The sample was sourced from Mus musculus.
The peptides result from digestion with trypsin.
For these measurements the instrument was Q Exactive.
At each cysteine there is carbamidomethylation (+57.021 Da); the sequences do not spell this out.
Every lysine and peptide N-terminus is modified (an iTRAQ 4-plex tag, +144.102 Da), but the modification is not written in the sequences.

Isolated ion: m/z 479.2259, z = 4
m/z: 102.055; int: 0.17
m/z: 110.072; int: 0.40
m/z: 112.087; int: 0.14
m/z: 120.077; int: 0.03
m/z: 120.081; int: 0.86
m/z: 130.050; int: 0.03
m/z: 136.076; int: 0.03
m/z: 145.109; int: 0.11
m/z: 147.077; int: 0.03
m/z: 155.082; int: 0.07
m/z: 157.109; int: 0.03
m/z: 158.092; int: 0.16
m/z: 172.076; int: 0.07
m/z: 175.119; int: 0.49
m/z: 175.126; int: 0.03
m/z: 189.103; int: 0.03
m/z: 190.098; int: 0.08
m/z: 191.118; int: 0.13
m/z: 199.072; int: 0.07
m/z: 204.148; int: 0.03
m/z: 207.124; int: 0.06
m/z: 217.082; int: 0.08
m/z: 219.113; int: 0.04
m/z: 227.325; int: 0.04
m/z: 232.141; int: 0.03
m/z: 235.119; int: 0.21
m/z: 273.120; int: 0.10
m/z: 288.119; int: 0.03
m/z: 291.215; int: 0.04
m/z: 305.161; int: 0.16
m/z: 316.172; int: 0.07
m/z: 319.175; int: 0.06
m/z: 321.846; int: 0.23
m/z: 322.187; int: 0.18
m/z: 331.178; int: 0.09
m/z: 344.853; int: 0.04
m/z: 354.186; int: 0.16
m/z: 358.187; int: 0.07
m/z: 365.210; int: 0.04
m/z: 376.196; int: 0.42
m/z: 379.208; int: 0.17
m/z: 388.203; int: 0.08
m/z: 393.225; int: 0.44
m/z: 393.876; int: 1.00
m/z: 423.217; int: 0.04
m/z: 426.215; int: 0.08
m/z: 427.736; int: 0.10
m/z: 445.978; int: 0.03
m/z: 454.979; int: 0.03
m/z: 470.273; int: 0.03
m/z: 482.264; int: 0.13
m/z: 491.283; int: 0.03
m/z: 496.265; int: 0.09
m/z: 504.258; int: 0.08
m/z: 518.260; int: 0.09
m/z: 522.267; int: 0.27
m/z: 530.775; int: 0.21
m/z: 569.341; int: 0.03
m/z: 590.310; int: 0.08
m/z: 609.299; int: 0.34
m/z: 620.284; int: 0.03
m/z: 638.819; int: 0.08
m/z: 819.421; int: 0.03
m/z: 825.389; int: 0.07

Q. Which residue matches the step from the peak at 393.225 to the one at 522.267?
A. gap=129.042; residue=glutamate (E); residue mass=129.043

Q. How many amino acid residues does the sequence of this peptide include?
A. 15 amino acid residues.

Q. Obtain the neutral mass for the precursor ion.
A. The neutral mass is 1912.874 Da, from (m/z − 1.00728) × 4.

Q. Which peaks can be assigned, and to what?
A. immonium E (102.055), immonium H (110.072), immonium R-NH3 (112.087), immonium F (120.081), intact tag (145.109), internal GP (155.082), y1-H2O (157.109), y1-NH3 (158.092), y1 (175.119), internal AF-CO (191.118), internal SE-H2O (199.072), a1 (204.148), internal PH-CO (207.124), internal SE (217.082), internal AF (219.113), b1 (232.141), internal PH (235.119), internal SEA (288.119), y2-NH3 (305.161), b2 (319.175), y2 (322.187), b8 3+ (331.178), b3-H2O (358.187), b3 (376.196), b6 2+ (379.208), y3 (393.225), b7 2+ (427.736), b8 2+ (496.265), y4-H2O (504.258), y4 (522.267), b9-H3PO4 2+ (530.775), y5 (609.299), y7-H3PO4 (825.389)

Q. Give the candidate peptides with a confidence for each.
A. SSGPQRPHS[+79.9663]FSEAFR - 99%

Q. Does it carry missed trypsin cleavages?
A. None.